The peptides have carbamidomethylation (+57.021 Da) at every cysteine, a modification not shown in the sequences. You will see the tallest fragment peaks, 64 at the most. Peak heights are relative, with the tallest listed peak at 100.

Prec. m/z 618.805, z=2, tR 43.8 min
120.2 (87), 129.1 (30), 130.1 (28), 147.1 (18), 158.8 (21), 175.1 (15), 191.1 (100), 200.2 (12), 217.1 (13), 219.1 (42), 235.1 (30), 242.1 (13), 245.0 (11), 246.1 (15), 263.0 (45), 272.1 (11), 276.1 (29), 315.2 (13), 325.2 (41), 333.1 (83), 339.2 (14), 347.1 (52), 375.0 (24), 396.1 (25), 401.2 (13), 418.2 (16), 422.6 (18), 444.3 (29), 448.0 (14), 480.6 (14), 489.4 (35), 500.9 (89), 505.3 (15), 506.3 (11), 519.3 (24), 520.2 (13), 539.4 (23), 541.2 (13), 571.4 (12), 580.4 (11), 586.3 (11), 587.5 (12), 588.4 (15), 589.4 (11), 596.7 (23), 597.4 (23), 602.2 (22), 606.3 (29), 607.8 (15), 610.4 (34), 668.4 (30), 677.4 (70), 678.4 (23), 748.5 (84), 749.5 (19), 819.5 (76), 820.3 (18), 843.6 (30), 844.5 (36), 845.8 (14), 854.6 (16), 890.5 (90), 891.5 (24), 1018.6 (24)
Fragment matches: 147.1: y1 +K | 333.1: y2 +W | 448.0: y3 +D | 519.3: y4 +A | 606.3: y5 +S | 677.4: y6 +A | 339.2: y6(2+) | 748.5: y7 +A | 375.0: y7(2+) | 819.5: y8 +A | 890.5: y9 +A | 1018.6: y10 +Q | 219.1: b2 +AF | 347.1: b3 +Q | 418.2: b4 +A | 489.4: b5 +A | 129.1: y1-H2O | 315.2: y2-H2O | 588.4: y5-H2O | 401.2: b4-NH3 | 191.1: a2 | 120.2: Imm-F | 678.4: y6+i | 749.5: y7+i | 891.5: y9+i
Proposed peptide: AFQAAAASADWK (99%)
Modifications: none
Formula: C56H81N15O17
Cleavages seen: 10 of 11
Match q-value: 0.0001
Measured neutral mass: 1235.595 Da
Residues the ladder does not order: A1-F2

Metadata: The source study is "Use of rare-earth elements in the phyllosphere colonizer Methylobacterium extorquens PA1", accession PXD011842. The sample material stems from Methylorubrum extorquens PA1. Sample details: strain: PA1; material: bacterial cells. Digestion: trypsin. The instrument in this experiment was Orbitrap Fusion; ions were fragmented by HCD. Expect fragment mass errors of up to 0.5 m/z.